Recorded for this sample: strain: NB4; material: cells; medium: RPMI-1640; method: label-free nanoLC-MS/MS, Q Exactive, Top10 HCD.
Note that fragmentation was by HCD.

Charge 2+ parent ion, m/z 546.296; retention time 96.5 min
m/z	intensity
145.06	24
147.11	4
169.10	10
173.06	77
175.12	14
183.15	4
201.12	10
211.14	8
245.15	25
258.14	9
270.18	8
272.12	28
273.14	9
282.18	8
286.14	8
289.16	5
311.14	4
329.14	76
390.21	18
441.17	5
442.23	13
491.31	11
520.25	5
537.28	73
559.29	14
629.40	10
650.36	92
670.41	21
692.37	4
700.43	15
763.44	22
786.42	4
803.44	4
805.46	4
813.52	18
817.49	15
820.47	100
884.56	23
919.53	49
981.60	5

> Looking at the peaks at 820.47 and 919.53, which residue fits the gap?
Taking the difference yields 99.06, in agreement with valine (V), residue mass 99.07.

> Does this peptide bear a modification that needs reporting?
Affirmative: carbamylation on the N-terminus.

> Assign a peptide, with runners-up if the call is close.
[Carbamyl]-EVGLLFTNR [0.99]

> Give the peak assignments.
175.12 is y1; 289.16 is y2; 390.21 is y3; 537.28 is y4; 650.36 is y5; 763.44 is y6; 820.47 is y7; 919.53 is y8; 173.06 is b1; 272.12 is b2; 329.14 is b3; 442.23 is b4; 520.25 is y4-NH3; 311.14 is b3-H2O; 145.06 is a1; 270.18 is int(VGL)